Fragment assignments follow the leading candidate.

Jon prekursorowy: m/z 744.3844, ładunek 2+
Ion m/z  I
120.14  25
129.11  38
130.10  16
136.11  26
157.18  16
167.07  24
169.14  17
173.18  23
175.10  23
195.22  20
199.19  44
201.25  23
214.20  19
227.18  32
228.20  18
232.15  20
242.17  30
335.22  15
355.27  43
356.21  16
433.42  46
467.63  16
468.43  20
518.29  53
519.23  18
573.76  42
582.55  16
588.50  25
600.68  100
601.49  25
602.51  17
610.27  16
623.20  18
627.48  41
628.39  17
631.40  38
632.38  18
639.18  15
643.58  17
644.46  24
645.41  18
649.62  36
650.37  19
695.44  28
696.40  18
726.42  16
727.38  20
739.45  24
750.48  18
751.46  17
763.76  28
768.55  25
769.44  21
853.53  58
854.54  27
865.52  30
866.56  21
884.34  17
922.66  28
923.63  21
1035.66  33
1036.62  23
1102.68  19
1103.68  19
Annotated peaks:
ion	m/z
y1-H2O	157.18
y1	175.10
a2	199.19
y2-H2O	214.20
b2	227.18
y2	232.15
b3	355.27
b4	468.43
y10-H3PO4++	518.29
y11-H3PO4++	582.55
y6	627.48
y6 13C	628.39
y11++	631.40
parent-H3PO4++	695.44
y7-NH3	739.45
y8	853.53
y8 13C	854.54
y9-H3PO4	922.66
y9-H3PO4 13C	923.63
y10-H3PO4	1035.66
y10-H3PO4 13C	1036.62
Peptide: ILQIS[+79.9663]PEGPLQGR
Est. probability: 99%
Chemical formula: C62H107N18O22P; Monoisotopic mass: 1486.7545 Da; Cleavages seen: 7 of 12; Observed mass: 1486.754 Da; Order taken from the database: P6-E7, G8-Q11

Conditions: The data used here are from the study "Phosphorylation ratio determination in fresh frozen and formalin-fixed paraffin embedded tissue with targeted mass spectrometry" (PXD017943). The material is from Homo sapiens. Sample conditions: material: fresh frozen brain tissue; clinical group: normal brain. Measurements were performed with Orbitrap Fusion Lumos as the instrument. Fragments were measured at unit resolution, so match them within 0.5 m/z.